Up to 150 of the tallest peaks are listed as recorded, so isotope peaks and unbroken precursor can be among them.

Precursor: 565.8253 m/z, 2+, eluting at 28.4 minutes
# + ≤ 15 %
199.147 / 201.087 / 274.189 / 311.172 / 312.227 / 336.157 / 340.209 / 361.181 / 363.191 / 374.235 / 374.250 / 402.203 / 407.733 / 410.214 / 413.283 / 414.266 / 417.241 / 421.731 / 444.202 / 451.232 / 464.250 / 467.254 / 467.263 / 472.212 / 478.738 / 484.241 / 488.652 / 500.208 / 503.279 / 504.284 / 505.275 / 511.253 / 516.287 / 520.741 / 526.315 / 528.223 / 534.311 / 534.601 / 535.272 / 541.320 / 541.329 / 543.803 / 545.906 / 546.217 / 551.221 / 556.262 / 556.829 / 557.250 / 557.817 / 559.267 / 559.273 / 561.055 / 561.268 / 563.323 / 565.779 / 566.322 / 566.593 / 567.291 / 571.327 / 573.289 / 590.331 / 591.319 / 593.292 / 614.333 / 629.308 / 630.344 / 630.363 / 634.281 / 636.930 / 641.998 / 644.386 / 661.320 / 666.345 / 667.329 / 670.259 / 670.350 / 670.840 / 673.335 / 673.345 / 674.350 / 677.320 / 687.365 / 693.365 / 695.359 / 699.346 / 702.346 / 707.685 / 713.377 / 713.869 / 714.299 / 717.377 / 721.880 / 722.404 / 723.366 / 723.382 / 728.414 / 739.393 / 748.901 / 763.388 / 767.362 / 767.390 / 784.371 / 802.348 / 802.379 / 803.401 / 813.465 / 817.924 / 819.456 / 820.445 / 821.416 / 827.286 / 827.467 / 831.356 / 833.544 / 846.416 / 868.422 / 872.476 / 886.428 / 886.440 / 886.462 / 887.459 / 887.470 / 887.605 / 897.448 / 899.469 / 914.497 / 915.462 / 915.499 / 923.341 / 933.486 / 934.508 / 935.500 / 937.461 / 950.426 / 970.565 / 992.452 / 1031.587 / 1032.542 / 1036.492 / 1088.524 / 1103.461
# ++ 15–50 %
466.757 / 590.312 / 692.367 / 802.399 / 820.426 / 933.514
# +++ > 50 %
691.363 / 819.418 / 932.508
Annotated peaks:
y3 +INK: 374.235
y4 +E: 503.279
y5 +S: 590.312
y6 +T: 691.363
y7 +Q: 819.418
y7(2+): 410.214
y8 +I: 932.508
y8(2+): 466.757
y9 +V: 1031.587
y9(2+): 516.287
b2 +VV: 199.147
b3 +I: 312.227
b5 +QT: 541.329
y5-NH3: 573.289
y6-H2O: 673.345
y7-NH3: 802.399
y8-H2O: 914.497
y8-NH3: 915.462
b7-H2O: 739.393
prec-H2O(2+): 556.829
y4 isotope: 504.284
y5 isotope: 591.319
y6-H2O isotope: 674.350
y6 isotope: 692.367
y6 2nd isotope: 693.365
y7-NH3 isotope: 803.401
y7 isotope: 820.426
y8-H2O isotope: 915.499
y8 isotope: 933.514
What it could be:
* VVIQTSEINK (0.99)
PTMs: none
Bonds covered: 7 of 9
From protein: Chromosome partition protein Smc (NEF87_002810, A0ABY6HSP0)
Location: 261-270
Organism: Candidatus Lokiarchaeum
Neutral mass: 1129.636 Da

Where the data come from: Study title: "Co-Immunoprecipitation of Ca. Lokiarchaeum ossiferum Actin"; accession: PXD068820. The sample material stems from Candidatus Lokiarchaeum ossiferum. Sample details: material: formaldehyde-crosslinked cell lysate; treatment: anti-Lokiactin antibody pull-down; extract: immunoprecipitation, on-bead digest. Protease: trypsin. Run on timsTOF HT.